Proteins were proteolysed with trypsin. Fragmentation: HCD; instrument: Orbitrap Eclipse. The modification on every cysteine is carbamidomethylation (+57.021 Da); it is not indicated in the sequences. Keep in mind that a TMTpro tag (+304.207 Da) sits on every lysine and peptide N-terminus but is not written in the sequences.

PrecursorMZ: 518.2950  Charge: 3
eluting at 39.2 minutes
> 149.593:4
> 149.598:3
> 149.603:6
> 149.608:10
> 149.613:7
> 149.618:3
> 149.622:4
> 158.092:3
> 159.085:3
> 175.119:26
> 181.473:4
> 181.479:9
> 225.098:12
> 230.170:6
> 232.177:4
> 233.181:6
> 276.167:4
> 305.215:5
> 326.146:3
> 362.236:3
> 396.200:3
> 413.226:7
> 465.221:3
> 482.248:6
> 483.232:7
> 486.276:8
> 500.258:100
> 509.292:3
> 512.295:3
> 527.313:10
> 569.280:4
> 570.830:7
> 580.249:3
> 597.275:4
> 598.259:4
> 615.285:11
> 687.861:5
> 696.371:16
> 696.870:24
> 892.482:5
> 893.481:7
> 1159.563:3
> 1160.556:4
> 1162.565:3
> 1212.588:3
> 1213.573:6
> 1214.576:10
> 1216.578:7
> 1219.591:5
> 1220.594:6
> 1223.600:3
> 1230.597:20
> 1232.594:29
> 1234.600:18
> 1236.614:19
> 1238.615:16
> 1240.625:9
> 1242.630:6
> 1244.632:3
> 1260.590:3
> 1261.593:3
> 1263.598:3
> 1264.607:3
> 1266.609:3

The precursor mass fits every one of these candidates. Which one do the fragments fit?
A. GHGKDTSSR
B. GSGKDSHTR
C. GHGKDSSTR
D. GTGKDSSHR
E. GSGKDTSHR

Option B. Matches (b and y ions) = 2 for A, 8 for B, 3 for C, 2 for D and 5 for E.

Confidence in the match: 0.99
What each peak is: y1-NH3 (158.092), y1 (175.119), y2 (276.167), cleaved tag (305.215), internal SHT (326.146), b1 (362.236), y3-NH3 (396.200), y3 (413.226), y4-H2O (482.248), y4-NH3 (483.232), y4 (500.258), parent-H2O+++ (512.295), b5++ (527.313), b6++ (570.830), y5-H2O (597.275), y5-NH3 (598.259), y5 (615.285)